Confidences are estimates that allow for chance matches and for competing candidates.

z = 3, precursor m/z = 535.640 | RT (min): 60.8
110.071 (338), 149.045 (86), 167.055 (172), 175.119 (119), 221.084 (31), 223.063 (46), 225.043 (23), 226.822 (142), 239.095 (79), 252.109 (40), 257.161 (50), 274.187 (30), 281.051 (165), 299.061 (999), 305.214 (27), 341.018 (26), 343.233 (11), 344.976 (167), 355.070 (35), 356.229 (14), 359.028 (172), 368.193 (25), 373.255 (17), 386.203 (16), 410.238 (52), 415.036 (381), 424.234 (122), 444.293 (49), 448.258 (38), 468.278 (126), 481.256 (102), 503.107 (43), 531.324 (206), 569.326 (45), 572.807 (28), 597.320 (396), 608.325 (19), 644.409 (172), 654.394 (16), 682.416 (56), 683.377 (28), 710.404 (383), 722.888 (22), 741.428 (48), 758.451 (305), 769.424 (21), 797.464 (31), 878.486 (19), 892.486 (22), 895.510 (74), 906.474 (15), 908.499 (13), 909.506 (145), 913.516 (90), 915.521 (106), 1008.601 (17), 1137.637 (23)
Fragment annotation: y1 +R at 175.119; y2 +V at 274.187; y3 +V at 373.255; y4 +A at 444.293; y5 +S at 531.324; y6 +L at 644.409; y7 +N at 758.451; y8 +H at 895.510; y8(2+) at 448.258; y9 +L at 1008.601; y10 +E at 1137.637; y10(2+) at 569.326; b1 +[TMTpro]-Y at 468.278; b2 +E at 597.320; b3 +L at 710.404; b4(2+) +H at 424.234; b5(2+) +N at 481.256; y2-NH3 at 257.161; y3-NH3 at 356.229; y7-NH3 at 741.428; y8-NH3 at 878.486; b7-NH3(2+) at 572.807; b8-NH3(2+) at 608.325; int HN at 252.109; int NLSA at 386.203; imm. H at 110.071; whole tag at 305.214
Putative IDs:
1) [TMTpro]-YELHNLSAVVR	99%
Monoisotopic mass: 1603.9007 Da | Intensity explained: 47% | Bonds covered: 10 of 10 | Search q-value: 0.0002 | Species: Bdellovibrio bacteriovorus | Residues whose order the peaks leave open: none

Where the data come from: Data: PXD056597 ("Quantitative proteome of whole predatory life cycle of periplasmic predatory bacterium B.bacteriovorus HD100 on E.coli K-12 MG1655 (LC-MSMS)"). The biological source of the sample is Bdellovibrio bacteriovorus HD100. Recorded for this sample: strain: HD100 and K-12 MG1655; material: cell pellet; genotype: wild type; medium: Ca/HEPES buffer. The proteins were cleaved with trypsin. The data come from Orbitrap Fusion Lumos.